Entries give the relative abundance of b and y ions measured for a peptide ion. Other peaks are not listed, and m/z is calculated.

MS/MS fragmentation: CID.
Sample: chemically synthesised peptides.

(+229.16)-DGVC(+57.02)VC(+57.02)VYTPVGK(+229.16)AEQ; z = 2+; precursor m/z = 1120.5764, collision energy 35
345.197 17 b(1)
347.156 1 y(3)
402.219 3 b(2)
501.287 16 b(3)
529.806 7 y(8)^2
611.337 7 y(9)^2
661.318 21 b(4)
704.414 8 y(4)
760.386 30 b(5)
761.435 29 y(5)
790.421 16 y(12)^2
860.504 9 y(6)
870.437 7 y(13)^2
920.417 43 b(6)
947.502 46 b(13)^2
948.481 17 y(15)^2
957.557 100 y(7)
983.021 39 b(14)^2
1019.485 45 b(7)
1047.542 89 b(15)^2
1058.604 57 y(8)
1182.548 39 b(8)
1221.668 39 y(9)
1283.596 58 b(9)
1320.736 21 y(10)
1380.649 5 b(10)
1479.717 21 b(11)
1480.767 37 y(11)
1536.739 8 b(12)
1579.835 16 y(12)
1739.866 16 y(13)
1838.934 3 y(14)
1895.956 21 y(15)

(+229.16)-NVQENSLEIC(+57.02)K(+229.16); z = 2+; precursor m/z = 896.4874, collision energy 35
344.213 51 b(1)
376.276 33 y(1)
443.282 48 b(2)
536.306 87 y(2)
571.340 52 b(3)
649.390 100 y(3)
700.383 61 b(4)
778.433 59 y(4)
814.426 46 b(5)
891.517 5 y(5)
901.458 21 b(6)
978.549 45 y(6)
1014.542 34 b(7)
1092.592 72 y(7)
1143.584 97 b(8)
1221.635 48 y(8)
1256.668 53 b(9)
1349.693 54 y(9)
1416.699 19 b(10)
1448.762 32 y(10)

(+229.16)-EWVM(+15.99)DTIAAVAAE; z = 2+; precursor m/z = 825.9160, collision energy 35
389.203 4 y(4)
460.240 4 y(5)
531.277 8 y(6)
545.292 4 b(2)
644.361 100 y(7)
745.409 16 y(8)
791.396 16 b(4)
906.423 44 b(5)
1007.471 8 y(10)
1120.555 20 b(7)
1191.592 20 b(8)
1262.629 28 b(9)
1361.697 20 b(10)
1432.734 8 b(11)

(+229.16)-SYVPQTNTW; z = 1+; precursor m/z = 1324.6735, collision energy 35
480.266 34 b(2)
521.235 2 y(4)
579.334 100 b(3)
676.387 3 b(4)
746.347 67 y(6)
804.445 19 b(5)
845.415 11 y(7)
905.493 18 b(6)
1008.479 3 y(8)
1019.536 31 b(7)
1120.584 49 b(8)